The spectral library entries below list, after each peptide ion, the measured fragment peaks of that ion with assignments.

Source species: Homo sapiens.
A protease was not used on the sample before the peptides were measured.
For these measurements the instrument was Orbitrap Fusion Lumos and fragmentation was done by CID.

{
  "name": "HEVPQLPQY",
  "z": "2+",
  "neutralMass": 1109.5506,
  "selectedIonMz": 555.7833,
  "MZ": [151.032, 151.039, 151.046, 151.060, 151.066, 151.074, 151.083, 151.097, 151.104, 151.111, 151.139, 178.241, 178.246, 178.251, 178.261, 178.269, 226.119, 237.124, 243.135, 259.075, 261.145, 274.667, 277.086, 279.785, 295.097, 348.167, 362.184, 366.177, 390.174, 407.194, 409.293, 423.234, 424.155, 425.289, 440.286, 440.753, 459.261, 489.253, 489.737, 506.670, 507.001, 511.231, 514.314, 515.707, 516.699, 520.280, 537.200, 537.243, 537.783, 580.513, 591.292, 674.998, 703.387, 704.007, 704.376, 745.394, 816.459, 845.468, 849.432, 851.388, 880.495, 929.488, 945.498, 978.465],
  "height": [2, 2, 2, 2, 6, 26, 14, 2, 2, 2, 2, 2, 6, 41, 100, 5, 2, 2, 3, 2, 2, 1, 10, 2, 2, 2, 2, 2, 13, 29, 11, 3, 31, 2, 2, 2, 2, 2, 10, 2, 2, 2, 2, 3, 2, 3, 2, 6, 2, 2, 2, 2, 2, 2, 42, 10, 5, 3, 3, 2, 2, 3, 2, 2],
  "ann": ["", "", "", "", "", "", "", "", "", "", "", "", "", "", "", "", "", "", "", "", "", "", "", "", "", "b3-H2O", "", "b3", "", "y3", "", "", "", "", "", "", "", "", "", "", "", "", "", "", "", "y4", "", "", "", "", "b5", "", "", "", "b6", "y6", "", "", "", "", "", "b8", "", ""]
}
Assignment confidence: 98%